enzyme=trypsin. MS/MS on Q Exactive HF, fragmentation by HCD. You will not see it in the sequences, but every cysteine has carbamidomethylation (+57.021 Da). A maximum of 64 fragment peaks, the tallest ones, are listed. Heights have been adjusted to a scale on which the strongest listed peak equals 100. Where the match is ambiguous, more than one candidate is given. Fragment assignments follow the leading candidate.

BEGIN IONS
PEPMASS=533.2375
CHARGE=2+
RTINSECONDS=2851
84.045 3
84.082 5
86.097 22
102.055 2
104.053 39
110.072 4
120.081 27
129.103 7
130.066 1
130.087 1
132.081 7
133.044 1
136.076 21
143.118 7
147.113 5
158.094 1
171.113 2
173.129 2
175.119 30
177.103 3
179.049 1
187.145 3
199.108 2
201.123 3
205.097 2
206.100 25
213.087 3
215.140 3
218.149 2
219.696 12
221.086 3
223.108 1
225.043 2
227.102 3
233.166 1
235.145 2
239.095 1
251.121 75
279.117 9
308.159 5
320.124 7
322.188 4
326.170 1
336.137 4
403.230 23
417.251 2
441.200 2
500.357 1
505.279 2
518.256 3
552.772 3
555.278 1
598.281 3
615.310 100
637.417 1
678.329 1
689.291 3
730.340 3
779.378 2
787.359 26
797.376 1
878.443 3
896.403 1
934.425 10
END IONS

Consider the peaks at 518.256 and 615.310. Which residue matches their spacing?
Here the gap is 97.054, a match for proline (P) with its residue mass of 97.053.

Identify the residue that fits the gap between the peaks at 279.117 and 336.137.
The two peaks differ by 57.020; this matches glycine (G), residue mass 57.021.

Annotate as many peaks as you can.
y1 +R 175.119, y3 +LD 403.230, y4 +D 518.256, y5 +P 615.310, y5^2+ 308.159, y6 +D 730.340, y7 +G 787.359, y8 +F 934.425, b2 +MF 279.117, b3 +G 336.137, y1-17 158.094, y5-17 598.281, a2 251.121, internal FG-28 177.103, internal FG 205.097, internal DP 213.087, internal FGD 320.124, internal PDL 326.170, internal DPDL 441.200, immonium L/I 86.097, immonium M 104.053, immonium F 120.081

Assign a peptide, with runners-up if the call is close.
MFGDPDLDR - 0.99

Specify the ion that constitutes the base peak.
m/z 615.310 represents y5, namely the last 5 residues (PDLDR), charge 1+.

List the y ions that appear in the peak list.
y1, y3, y4, y5, y6, y7 and y8.

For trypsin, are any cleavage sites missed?
The peptide contains none.